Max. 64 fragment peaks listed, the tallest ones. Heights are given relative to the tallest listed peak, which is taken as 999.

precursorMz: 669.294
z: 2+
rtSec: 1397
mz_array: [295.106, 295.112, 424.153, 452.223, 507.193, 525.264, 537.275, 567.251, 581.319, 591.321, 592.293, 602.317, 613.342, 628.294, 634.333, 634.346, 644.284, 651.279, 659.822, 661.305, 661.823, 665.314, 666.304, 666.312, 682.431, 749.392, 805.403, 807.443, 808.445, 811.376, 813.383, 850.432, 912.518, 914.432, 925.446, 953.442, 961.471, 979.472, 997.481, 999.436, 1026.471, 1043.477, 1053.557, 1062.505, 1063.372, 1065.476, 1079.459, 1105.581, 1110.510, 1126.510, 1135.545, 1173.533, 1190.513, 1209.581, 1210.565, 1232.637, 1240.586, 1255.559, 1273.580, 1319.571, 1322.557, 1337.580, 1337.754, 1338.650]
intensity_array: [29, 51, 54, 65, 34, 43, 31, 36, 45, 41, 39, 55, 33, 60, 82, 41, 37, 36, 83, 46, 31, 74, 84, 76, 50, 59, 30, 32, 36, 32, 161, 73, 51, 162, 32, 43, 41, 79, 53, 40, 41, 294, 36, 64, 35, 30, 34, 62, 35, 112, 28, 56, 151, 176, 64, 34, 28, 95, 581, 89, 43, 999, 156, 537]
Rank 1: FM[Oxidation]ETFEM[Oxidation]DKK
Match probability: 99%
Modifications: oxidation on M2 and oxidation on M7 | Monoisotopic mass: 1336.5679 Da | Share of listed intensity explained: 40% | Cleavages seen: 7 of 9 | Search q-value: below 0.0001 | Order not shown by the fragments: M7-D8
Fragment annotation: 537.275 = y4+ | 666.312 = y5+ | 813.383 = y6+ | 914.432 = y7+ | 1043.477 = y8+ | 1190.513 = y9+ | 295.112 = b2+ | 424.153 = b3+ | 1063.372 = b8+ | 602.317 = y5-CH4SO+ | 850.432 = y7-CH4SO+ | 979.472 = y8-CH4SO+ | 1126.510 = y9-CH4SO+ | 507.193 = b4-H2O+ | 1337.580 = precursor+

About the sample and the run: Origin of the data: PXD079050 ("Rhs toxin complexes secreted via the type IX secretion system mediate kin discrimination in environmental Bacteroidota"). Species of origin: Chryseobacterium nematophagum. Protease: trypsin. MS used: timsTOF HT.